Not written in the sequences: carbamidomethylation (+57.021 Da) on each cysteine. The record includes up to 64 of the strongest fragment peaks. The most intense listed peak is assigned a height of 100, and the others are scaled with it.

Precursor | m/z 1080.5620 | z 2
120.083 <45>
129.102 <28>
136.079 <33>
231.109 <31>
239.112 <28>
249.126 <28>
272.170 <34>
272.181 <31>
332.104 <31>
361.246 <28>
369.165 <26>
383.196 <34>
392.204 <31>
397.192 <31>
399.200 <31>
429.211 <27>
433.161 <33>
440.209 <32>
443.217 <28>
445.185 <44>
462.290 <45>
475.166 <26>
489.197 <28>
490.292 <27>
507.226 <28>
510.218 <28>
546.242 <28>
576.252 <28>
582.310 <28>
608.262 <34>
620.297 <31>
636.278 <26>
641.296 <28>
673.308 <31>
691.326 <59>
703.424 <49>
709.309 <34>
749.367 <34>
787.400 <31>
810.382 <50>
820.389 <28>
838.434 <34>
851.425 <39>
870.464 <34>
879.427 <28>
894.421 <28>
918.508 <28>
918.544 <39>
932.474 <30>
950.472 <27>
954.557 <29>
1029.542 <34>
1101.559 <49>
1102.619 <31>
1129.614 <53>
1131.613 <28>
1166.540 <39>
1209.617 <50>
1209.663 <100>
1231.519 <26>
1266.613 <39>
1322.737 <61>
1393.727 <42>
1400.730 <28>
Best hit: FFTEELAIYQSQLQTTLK
Assignment confidence: very likely
Could also be: none found
Modified residues: none; Formula: C100H154N22O31; Error: -2.6 ppm; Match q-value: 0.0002; Source protein: E3 ubiquitin-protein ligase TRIM69 (Trim69, Q80X56); Position in protein: 160-177; Order taken from the database: F1-A7, Y9-Q10, S11-Q12, L13-Q14, T16-K18
Explained peaks: 120.083: F immonium, 129.102: y1-H2O, 136.079: Y immonium, 361.246: y3, 462.290: y4, 507.226: b4-H2O, 636.278: b5-H2O, 703.424: y6, 820.389: b7-H2O, 918.508: y8, 1029.542: y9-NH3, 1209.663: y10, 1322.737: y11

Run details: The sample was sourced from Mus musculus. Experimental condition: material: testis; genotype: PRSS37-EGFP knock-in heterozygous; extract: anti-GFP immunoprecipitation. Peptides were produced with trypsin as the protease. Analysis was carried out on TripleTOF 5600.